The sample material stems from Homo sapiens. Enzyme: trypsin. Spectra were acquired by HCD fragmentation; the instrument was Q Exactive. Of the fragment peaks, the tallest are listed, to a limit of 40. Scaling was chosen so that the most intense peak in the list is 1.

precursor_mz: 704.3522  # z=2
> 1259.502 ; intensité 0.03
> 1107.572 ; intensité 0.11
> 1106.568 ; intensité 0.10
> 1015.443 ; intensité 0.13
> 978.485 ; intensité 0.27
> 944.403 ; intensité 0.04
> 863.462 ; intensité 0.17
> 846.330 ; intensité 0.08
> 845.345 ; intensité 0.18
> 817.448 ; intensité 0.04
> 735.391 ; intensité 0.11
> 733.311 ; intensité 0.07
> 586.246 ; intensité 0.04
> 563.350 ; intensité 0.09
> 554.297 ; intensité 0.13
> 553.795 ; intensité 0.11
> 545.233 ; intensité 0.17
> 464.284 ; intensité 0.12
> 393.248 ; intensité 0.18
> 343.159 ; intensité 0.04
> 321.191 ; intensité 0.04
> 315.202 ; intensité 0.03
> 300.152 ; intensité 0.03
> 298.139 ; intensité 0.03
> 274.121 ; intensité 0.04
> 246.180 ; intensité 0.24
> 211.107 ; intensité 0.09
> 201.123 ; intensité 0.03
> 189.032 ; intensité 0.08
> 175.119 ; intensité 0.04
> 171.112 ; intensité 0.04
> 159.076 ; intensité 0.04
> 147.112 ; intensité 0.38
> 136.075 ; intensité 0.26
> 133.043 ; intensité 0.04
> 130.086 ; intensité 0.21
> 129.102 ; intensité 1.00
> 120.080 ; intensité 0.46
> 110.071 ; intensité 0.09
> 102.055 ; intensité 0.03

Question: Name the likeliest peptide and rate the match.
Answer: (+27.99)-C(+57.02)LKDGAGDVAFVK 90%

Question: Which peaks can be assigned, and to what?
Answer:
147.112  y1+
246.180  y2+
393.248  y3+
464.284  y4+
563.350  y5+
735.391  y7+
863.462  y9+
978.485  y10+
1106.568  y11+
553.795  y11++
189.032  b1+
545.233  b4+
845.345  b8+
944.403  b9+
1015.443  b10+
129.102  y1-H2O+
130.086  y1-NH3+
274.121  a2+
171.112  int. VA
343.159  int. AGDV
120.080  immonium F
133.043  immonium C(cam)
554.297  y11++ M+1
1107.572  y11+ M+1

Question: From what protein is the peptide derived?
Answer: Serotransferrin (TF, P02787), residues 213 to 225.

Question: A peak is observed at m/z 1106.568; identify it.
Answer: m/z 1106.568 is identified as y11+, representing the last 11 residues (KDGAGDVAFVK), charge 1+.

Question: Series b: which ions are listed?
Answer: b1, b4, b8, b9 and b10.